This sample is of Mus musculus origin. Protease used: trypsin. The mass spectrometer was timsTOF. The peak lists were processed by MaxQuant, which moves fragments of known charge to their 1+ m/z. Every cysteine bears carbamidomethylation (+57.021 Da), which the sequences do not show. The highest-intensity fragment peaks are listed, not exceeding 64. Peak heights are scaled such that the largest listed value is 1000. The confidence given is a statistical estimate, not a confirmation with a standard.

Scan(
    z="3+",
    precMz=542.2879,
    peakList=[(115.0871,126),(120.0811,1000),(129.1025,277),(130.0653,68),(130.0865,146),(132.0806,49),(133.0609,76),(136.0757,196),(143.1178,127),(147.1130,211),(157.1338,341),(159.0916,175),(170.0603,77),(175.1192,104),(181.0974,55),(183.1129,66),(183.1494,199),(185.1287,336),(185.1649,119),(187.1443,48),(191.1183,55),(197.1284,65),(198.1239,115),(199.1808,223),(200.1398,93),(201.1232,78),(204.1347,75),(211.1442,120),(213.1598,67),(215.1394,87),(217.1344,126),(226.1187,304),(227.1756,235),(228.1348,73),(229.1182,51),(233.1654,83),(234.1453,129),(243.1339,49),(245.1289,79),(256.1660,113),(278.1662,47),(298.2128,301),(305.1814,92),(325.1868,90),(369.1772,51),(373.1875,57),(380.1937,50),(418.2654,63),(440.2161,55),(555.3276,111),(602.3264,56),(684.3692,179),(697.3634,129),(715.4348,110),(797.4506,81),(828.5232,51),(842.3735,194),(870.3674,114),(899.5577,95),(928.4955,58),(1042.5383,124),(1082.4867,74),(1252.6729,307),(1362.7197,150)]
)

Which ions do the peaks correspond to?
* 120.0811 = imm F
* 1252.6729 = y11
* 129.1025 = y1-18
* 147.1130 = y1
* 684.3692 = y6
* 1362.7197 = y12-18
* 130.0865 = y1-17
* 697.3634 = b6
* 234.1453 = y2
* 217.1344 = a2
* 1042.5383 = y9
* 555.3276 = y5
* 305.1814 = y3
* 325.1868 = int. PLN
* 797.4506 = y7
* 245.1289 = b2
* 201.1232 = y4-17^2
* 418.2654 = y4
* 928.4955 = y8
* 373.1875 = b3
* 380.1937 = int. LEH
* 278.1662 = y5^2

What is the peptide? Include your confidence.
FPQPLNMLEHLASK
Certainty: near certain

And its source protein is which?
Neutral alpha-glucosidase AB (Ganab, Q8BHN3), residues 446 to 459.

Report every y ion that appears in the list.
y1, y2, y3, y4, y5, y6, y7, y8, y9 and y11.

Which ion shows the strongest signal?
The peak at m/z 120.0811 belongs to imm F, i.e. the immonium ion of phenylalanine.